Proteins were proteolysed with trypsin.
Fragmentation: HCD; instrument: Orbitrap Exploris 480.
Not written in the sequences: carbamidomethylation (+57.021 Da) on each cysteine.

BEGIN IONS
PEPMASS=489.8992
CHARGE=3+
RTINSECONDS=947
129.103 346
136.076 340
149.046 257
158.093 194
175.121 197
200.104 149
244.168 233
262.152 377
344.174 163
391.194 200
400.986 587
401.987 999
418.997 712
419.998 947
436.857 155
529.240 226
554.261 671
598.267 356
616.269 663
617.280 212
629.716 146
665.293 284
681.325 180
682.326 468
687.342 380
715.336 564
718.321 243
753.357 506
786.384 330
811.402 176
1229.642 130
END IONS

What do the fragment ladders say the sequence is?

In neutral form, the 3+ precursor at m/z 489.8992 has a mass of 1466.676 Da.

y series | from C-terminus | start H2O + H+ (19.018):
y1 175.121: +156.103 = R
y2 262.152: +87.031 = S
y3 391.194: +129.042 = E
y4 554.261: +163.067 = Y
y5 682.326: +128.065 = Q
y6 753.357: +71.031 = A
Difference between MH+ and the last y ion: 714.33 = a gap of unknown composition

The b series is read from the N-terminus and starts from a proton (1.007):
b? 529.240: +528.233 = a gap of unknown composition
b? 616.269: +87.029 = S
b? 715.336: +99.067 = V
b? 786.384: +71.048 = A

Result: (528.233 Da)SVAQYESR, incomplete where a mass is shown.

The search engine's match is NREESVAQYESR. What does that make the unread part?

528.233 = NREE (calculated 528.229)
The whole peptide comes to 1466.675 Da, against 1466.676 measured.

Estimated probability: 0.99
Interpreted peaks:
m/z 136.08: imm Y
m/z 158.09: y1-NH3
m/z 175.12: y1
m/z 200.10: int. AQ
m/z 262.15: y2
m/z 391.19: y3
m/z 529.24: b4
m/z 554.26: y4
m/z 598.27: b5-H2O
m/z 616.27: b5
m/z 665.29: y5-NH3
m/z 682.33: y5
m/z 687.34: a6
m/z 715.34: b6
m/z 753.36: y6
m/z 786.38: b7